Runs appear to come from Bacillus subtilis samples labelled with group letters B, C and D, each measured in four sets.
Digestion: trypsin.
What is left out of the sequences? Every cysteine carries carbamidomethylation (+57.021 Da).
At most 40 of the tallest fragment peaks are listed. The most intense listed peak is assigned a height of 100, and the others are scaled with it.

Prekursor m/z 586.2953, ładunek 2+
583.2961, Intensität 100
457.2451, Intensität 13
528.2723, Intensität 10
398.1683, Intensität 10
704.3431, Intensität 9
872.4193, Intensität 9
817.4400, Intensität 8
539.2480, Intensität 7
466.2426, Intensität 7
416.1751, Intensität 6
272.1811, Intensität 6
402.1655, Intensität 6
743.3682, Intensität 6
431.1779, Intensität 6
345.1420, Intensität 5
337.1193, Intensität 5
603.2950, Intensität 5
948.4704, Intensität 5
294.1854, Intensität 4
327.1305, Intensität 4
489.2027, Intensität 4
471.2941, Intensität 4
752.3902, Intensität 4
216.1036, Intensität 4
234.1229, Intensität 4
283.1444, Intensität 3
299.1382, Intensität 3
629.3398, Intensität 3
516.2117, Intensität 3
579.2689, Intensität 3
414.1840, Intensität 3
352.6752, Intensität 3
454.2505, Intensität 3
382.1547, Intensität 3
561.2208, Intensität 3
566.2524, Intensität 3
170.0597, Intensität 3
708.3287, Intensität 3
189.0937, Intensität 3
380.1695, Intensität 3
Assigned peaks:
a2: 272.1811
y2: 294.1854
y3: 457.2451
y4: 528.2723
y5: 629.3398
y6: 743.3682
y7: 872.4193
Top hit: LWENTAYFK [confident, 99%]
Modifications: none
Molecular formula: C57H78N12O15
Precursor error: +4.3 ppm
Matched intensity: 18%
Cleavages seen: 6 of 8
Observed mass: 1170.576 Da
Residues the ladder does not order: L1-W2, F8-K9